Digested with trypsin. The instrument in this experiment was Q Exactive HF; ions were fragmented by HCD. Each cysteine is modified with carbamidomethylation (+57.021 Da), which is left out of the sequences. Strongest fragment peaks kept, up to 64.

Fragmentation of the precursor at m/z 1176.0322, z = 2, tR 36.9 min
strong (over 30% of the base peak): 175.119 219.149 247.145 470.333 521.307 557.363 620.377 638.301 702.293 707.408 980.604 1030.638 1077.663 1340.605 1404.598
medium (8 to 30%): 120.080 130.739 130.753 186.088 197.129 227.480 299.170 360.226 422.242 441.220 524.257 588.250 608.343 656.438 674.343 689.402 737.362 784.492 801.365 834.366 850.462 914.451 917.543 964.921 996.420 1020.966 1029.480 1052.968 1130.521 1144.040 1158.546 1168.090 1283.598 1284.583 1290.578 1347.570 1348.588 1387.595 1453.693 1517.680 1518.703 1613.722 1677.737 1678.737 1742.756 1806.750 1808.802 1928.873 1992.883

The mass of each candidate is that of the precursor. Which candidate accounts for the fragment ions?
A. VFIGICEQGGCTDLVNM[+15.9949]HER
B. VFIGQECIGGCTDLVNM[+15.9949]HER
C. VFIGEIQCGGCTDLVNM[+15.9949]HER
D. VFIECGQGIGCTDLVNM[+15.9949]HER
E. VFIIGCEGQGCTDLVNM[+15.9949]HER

Answer: B (VFIGQECIGGCTDLVNM[+15.9949]HER). Counting the matched b and y ions gives 15 for A, 20 for B, 15 for C, 16 for D and 14 for E.

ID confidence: 99%
Fragment ions: 175.12 is y1, 441.22 is y3, 588.25 is y4, 702.29 is y5, 801.37 is y6, 914.45 is y7, 1029.48 is y8, 1130.52 is y9, 1290.58 is y10, 1347.57 is y11, 1404.60 is y12, 1517.68 is y13, 1677.74 is y14, 1806.75 is y15, 996.42 is y17++, 1052.97 is y18++, 247.15 is b2, 360.23 is b3, 674.34 is b6, 834.37 is b7, 524.26 is y4-CH4SO, 638.30 is y5-CH4SO, 737.36 is y6-CH4SO, 1340.61 is y12-CH4SO, 1387.60 is y12-NH3, 1613.72 is y14-CH4SO, 1742.76 is y15-CH4SO, 1020.97 is y18-CH4SO++, 219.15 is a2, 299.17 is internal IGQ, 120.08 is F immonium, 1678.74 is y14 M+1